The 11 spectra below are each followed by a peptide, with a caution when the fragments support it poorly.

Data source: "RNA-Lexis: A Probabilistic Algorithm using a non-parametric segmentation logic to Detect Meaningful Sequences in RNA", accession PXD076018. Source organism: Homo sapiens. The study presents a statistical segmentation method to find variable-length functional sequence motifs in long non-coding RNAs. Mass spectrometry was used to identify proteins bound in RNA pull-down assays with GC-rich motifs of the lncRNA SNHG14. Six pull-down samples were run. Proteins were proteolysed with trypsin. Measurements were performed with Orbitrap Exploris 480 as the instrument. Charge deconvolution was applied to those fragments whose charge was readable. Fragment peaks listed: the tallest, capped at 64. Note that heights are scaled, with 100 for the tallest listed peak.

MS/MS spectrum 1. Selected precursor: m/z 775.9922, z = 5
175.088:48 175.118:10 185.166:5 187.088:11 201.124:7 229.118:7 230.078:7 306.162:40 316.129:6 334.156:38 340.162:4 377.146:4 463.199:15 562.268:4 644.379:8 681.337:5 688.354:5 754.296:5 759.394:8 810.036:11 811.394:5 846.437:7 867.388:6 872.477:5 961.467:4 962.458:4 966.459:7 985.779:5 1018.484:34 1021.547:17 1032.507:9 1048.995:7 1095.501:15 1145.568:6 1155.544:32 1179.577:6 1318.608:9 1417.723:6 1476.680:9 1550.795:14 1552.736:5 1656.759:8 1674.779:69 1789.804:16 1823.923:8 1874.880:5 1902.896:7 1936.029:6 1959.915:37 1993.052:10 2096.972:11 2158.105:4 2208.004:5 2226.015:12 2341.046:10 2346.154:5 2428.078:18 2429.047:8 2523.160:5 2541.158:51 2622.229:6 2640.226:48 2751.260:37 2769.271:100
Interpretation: [+57.0215]-GDFFPPERPQQLPHGLGGIGMGLGPGGQPIDANHLNK
Match confidence: speculative, 35%
Fragment annotation:
230.078,b2
377.146,b3
1021.547,y9
1417.723,y14
1823.923,y35++
2158.105,b20
2346.154,b22

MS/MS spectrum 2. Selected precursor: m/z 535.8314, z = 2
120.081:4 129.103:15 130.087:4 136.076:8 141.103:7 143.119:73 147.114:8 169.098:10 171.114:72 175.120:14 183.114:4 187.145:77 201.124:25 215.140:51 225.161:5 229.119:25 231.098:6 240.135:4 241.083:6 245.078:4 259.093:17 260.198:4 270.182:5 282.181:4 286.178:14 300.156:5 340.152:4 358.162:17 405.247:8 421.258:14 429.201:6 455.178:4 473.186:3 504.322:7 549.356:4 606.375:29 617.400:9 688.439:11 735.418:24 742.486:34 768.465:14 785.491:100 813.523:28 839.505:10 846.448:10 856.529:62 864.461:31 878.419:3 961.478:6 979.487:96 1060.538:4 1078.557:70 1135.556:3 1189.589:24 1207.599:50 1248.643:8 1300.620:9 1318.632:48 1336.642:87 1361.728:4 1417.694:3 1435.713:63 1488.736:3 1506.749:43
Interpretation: TIAPALVSK[+43.0058]K
Match confidence: good, 90%
Taxon: Homo sapiens
Fragment annotation:
129.103,y1-H2O
130.087,y1-NH3
147.114,y1
187.145,a2
215.140,b2
240.135,int(APA)
282.181,int(IAP)
286.178,b3
405.247,y3
617.400,y5
688.439,y6
768.465,y7-NH3
785.491,y7
839.505,y8-NH3
856.529,y8

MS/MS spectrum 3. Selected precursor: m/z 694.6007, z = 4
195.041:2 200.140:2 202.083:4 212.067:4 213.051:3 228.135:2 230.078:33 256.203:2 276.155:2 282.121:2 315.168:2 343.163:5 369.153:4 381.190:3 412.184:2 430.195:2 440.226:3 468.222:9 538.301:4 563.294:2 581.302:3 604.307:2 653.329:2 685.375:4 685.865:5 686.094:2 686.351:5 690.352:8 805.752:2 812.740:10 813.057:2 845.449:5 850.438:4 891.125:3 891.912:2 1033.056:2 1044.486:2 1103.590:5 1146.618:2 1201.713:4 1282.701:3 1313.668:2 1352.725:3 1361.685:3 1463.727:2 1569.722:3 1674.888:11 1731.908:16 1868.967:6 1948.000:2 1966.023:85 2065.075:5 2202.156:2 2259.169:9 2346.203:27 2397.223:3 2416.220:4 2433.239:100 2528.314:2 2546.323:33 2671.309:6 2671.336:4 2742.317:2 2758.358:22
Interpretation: NN[+0.9840]ISSGHVPHGPLTRPSEQLDYLSR
Match confidence: tentative, 50%
Close rivals: N[+0.9840]NISSGHVPHGPLTRPSEQLDYLSR (tentative, 45%)
Taxon: Homo sapiens
Fragment annotation (top candidate):
202.083,a2
212.067,b2-H2O
213.051,b2-NH3
230.078,b2
282.121,int(SGH)
315.168,a3
343.163,b3
369.153,int(SSGH)
381.190,int(SGHV)
412.184,b4-H2O
430.195,b4
538.301,y4
604.307,y10++
653.329,y5
690.352,p-NH3++++
1033.056,y18++
1044.486,b10
1674.888,y14
1731.908,y15
1868.967,y16
1948.000,y17-H2O
1966.023,y17
2065.075,y18
2202.156,y19
2259.169,y20
2346.203,y21
2416.220,y22-NH3
2433.239,y22
2528.314,y23-H2O
2546.323,y23

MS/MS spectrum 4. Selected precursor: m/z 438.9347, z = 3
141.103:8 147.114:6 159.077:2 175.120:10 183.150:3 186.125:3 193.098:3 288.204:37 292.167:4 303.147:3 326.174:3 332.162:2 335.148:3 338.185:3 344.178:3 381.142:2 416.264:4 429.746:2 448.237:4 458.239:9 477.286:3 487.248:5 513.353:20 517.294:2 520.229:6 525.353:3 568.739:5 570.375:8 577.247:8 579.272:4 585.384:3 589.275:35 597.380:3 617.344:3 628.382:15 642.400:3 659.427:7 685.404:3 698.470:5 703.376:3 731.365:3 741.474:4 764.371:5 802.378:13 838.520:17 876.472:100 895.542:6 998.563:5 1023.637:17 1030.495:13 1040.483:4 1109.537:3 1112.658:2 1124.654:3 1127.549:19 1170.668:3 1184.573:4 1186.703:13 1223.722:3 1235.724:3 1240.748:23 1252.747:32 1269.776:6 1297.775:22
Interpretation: KYK[+57.0215]PLDLRPK
Match confidence: fair, 65%
Close rivals: K[+57.0215]YKPLDLRPK (speculative, 10%)
Fragment annotation (top candidate):
147.114,y1
292.167,b2
477.286,b3
513.353,y4
628.382,y5
741.474,y6
838.520,y7
1023.637,y8
1186.703,y9

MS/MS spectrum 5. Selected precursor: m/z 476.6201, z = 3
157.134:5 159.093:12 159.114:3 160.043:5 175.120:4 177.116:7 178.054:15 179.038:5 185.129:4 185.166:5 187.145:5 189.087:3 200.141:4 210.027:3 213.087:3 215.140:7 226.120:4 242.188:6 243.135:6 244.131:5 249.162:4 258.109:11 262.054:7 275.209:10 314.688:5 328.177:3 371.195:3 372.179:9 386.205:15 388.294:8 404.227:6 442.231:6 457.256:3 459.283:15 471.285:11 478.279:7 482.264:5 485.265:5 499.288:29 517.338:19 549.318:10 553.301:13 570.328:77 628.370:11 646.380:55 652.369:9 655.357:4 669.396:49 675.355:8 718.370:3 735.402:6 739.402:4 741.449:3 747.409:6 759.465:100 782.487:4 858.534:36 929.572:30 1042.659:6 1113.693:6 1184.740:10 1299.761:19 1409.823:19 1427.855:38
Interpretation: KN[+0.9840]AAIAVLEELKK
Match confidence: firm, 99%
Taxon: Homo sapiens
Fragment annotation:
157.134,int(AI-CO)
185.129,int(AI)
215.140,int(LE-CO)
226.120,b2-H2O
242.188,int(LK)
243.135,int(LE)
244.131,b2
258.109,int(N[+0.9840]AA)
275.209,y2
314.688,y5-H2O++
371.195,int(N[+0.9840]AAI)
372.179,int(LEE)
386.205,b4
388.294,y3
482.264,b5-NH3
485.265,int(LEEL)
499.288,b5
517.338,y4
553.301,b6-NH3
570.328,b6
628.370,y5-H2O
646.380,y5
652.369,b7-NH3
669.396,b7
741.449,y6-H2O
759.465,y6
782.487,b8
858.534,y7
929.572,y8
1042.659,y9
1113.693,y10
1184.740,y11
1299.761,y12
1427.855,p

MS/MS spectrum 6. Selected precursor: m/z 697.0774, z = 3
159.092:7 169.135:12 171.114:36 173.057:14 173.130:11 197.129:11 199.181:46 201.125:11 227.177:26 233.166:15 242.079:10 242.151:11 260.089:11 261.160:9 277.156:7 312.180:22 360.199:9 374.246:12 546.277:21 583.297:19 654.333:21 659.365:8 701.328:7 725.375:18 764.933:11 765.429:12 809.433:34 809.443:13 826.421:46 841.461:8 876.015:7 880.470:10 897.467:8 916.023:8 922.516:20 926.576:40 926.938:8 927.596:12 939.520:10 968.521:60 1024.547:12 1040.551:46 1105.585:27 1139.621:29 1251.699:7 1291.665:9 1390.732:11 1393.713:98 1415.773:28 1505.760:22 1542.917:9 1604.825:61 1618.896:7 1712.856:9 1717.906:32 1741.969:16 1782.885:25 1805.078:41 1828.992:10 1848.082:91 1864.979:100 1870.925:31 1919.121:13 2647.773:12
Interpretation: GLAPVQAYLHIPDIIKVAK[+43.0058]
Match confidence: speculative, 15%
Close rivals: GLAPVQAYLHIPDIIK[+43.0058]VAK (speculative, 15%)
Fragment annotation (top candidate):
171.114,b2
242.151,b3
261.160,y2
876.015,y15++
916.023,y16-NH3++
926.576,y8
1848.082,y16
1919.121,y17

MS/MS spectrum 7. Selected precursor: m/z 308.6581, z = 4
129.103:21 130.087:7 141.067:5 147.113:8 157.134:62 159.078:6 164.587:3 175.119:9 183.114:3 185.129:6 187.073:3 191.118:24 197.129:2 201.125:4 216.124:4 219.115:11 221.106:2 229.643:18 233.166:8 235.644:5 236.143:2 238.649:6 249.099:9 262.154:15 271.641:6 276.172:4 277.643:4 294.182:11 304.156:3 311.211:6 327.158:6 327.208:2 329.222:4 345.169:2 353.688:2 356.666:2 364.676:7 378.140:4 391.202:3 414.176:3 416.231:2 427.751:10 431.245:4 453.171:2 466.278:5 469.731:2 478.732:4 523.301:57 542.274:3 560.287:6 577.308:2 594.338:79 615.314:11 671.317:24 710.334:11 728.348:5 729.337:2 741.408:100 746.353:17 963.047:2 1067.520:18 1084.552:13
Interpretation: no confident match

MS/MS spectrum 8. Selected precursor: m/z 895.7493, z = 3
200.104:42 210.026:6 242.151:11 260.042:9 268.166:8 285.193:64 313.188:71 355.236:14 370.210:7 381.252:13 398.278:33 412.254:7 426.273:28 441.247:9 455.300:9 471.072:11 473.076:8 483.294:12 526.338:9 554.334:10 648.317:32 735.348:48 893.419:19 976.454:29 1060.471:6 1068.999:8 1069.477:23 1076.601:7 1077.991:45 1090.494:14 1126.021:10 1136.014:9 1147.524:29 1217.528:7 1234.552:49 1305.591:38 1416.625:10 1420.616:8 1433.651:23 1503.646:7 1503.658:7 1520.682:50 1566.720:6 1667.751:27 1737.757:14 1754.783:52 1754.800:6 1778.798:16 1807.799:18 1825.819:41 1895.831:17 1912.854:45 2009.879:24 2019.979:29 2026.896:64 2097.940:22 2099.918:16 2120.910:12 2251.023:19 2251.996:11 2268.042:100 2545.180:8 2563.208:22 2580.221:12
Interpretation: no peptide assigned

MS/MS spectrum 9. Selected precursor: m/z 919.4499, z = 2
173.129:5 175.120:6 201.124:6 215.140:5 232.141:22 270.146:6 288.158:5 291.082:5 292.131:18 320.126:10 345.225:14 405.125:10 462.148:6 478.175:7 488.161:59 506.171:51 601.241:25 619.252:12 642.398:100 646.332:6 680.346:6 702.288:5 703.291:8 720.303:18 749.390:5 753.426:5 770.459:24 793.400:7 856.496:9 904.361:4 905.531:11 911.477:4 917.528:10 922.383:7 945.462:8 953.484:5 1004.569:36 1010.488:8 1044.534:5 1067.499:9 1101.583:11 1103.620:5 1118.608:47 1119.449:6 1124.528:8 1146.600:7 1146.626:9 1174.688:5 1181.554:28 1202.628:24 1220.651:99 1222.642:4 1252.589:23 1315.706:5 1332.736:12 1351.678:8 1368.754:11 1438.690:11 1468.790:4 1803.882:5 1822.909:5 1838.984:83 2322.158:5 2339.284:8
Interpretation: C[+39.9949]FNTLTNSFQPSLLGR
Match confidence: fair, 75%
Fragment annotation:
173.129,int(SL-CO)
175.120,y1
201.124,int(SL)
215.140,int(TL)
232.141,y2
291.082,b2
345.225,y3
405.125,b3
478.175,a4
488.161,b4-H2O
506.171,b4
601.241,b5-H2O
619.252,b5
642.398,y6
702.288,b6-H2O
703.291,b6-NH3
720.303,b6
753.426,y7-NH3
770.459,y7
904.361,b8-NH3
917.528,y8
1004.569,y9
1101.583,y10-NH3
1118.608,y10
1202.628,y11-NH3
1315.706,y12-NH3
1332.736,y12

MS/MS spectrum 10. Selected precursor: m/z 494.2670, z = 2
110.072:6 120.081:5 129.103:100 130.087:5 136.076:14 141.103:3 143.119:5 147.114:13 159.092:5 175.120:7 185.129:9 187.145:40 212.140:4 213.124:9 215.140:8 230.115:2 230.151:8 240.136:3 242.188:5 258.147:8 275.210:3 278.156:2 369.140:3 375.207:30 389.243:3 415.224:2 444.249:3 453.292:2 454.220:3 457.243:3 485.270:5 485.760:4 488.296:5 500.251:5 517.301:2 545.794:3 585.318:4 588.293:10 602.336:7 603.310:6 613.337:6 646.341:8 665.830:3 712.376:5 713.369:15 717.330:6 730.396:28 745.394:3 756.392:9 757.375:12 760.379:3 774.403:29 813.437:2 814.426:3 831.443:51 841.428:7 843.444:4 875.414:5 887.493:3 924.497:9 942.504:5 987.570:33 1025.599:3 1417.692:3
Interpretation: [+57.0215]-VTQNLPMK
Match confidence: good, 85%
Taxon: Homo sapiens
Fragment annotation:
129.103,a1
130.087,y1-NH3
147.114,y1
230.115,int(TQ)
230.151,a2
240.136,b2-H2O
258.147,b2
278.156,y2
375.207,y3
457.243,int(TQNL)
485.270,p-H2O++
485.760,p-NH3++
488.296,y4
500.251,b4
602.336,y5
613.337,b5
713.369,y6-NH3
730.396,y6
813.437,y7-H2O
831.443,y7
841.428,b7

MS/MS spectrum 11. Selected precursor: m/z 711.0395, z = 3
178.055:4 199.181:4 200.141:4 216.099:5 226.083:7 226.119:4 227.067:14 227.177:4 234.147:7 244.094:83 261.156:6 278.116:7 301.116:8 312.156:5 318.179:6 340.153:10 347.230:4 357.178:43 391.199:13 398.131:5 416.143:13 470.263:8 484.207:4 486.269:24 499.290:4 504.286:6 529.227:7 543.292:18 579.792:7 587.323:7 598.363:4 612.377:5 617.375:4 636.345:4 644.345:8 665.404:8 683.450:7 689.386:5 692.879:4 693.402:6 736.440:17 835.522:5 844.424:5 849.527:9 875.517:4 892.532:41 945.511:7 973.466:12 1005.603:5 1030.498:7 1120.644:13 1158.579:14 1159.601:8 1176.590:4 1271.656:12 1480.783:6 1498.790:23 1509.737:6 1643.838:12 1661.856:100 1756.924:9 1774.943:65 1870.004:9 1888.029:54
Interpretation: no reliable match